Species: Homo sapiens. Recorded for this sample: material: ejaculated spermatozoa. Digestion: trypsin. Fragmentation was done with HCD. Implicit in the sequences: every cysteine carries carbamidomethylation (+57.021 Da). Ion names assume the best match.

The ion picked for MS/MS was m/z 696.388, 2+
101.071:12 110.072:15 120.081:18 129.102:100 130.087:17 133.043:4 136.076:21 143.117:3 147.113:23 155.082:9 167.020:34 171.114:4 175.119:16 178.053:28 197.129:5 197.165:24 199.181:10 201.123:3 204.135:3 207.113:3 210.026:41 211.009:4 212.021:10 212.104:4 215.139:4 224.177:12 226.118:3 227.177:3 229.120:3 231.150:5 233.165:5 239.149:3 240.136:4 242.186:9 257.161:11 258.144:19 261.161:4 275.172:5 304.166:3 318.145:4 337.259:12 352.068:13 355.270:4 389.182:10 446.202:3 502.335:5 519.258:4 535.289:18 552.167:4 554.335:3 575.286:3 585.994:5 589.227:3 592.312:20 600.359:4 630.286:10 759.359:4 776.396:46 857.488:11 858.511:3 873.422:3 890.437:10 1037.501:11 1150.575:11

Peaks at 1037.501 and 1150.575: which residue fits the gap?
Here the gap is 113.074, a match for leucine or isoleucine (L/I) with its residue mass of 113.084.

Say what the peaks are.
101.071 = imm. Q | 120.081 = imm. F | 129.102 = y1-H2O | 130.087 = y1-NH3 | 136.076 = imm. Y | 147.113 = y1 | 224.177 = b2-H2O | 242.186 = b2 | 257.161 = y2-H2O | 258.144 = y2-NH3 | 275.172 = y2 | 318.145 = internal-GPY | 337.259 = b3-H2O | 355.270 = b3 | 389.182 = internal-PYQ | 446.202 = internal-FNPS | 502.335 = b4 | 519.258 = y9 2+ | 535.289 = y4 | 575.286 = y5-NH3 | 592.312 = y5 | 630.286 = internal-PSGPYQ | 759.359 = y7-NH3 | 776.396 = y7 | 857.488 = b8 | 873.422 = y8-NH3 | 890.437 = y8 | 1037.501 = y9 | 1150.575 = y10

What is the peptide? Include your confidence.
KLLFNPSGPYQK
Probability correct: 0.99

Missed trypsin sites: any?
Cleavage was missed after K1, for a total of 1.